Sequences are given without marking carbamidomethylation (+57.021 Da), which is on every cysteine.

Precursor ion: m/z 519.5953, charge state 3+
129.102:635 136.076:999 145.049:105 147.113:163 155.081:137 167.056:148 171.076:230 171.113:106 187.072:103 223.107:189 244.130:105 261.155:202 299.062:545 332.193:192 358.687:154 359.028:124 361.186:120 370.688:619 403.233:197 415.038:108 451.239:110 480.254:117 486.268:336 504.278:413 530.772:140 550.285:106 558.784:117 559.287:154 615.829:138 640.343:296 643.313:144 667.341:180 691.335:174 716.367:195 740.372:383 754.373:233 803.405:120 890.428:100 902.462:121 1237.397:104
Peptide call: KTGQAPGYSYTAANK - near certain
Modified residues: none
Chemical formula: C68H105N19O23
Monoisotopic mass: 1555.7631 Da
Precursor mass error: +0.6 ppm
Bonds covered: 9 of 14
Neutral mass: 1555.764 Da
Order taken from the database: K1-A5, P6-G7
Ions assigned: 136.076 is Y immonium; 129.102 is y1-18; 504.278 is y5; 486.268 is b5; 640.343 is b7; 754.373 is y7; 261.155 is y2; 403.233 is y4; 332.193 is y3; 667.341 is y6; 147.113 is y1; 803.405 is b8; 244.130 is y2-17

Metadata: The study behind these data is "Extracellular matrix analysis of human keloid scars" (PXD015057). The sample analysed here came from Homo sapiens. The sample: material: dermis (de-epithelialized skin); extract: 0.5 M sodium chloride (loosely bound ECM fraction). The protease used was trypsin. The experiment used Q Exactive as its mass spectrometer.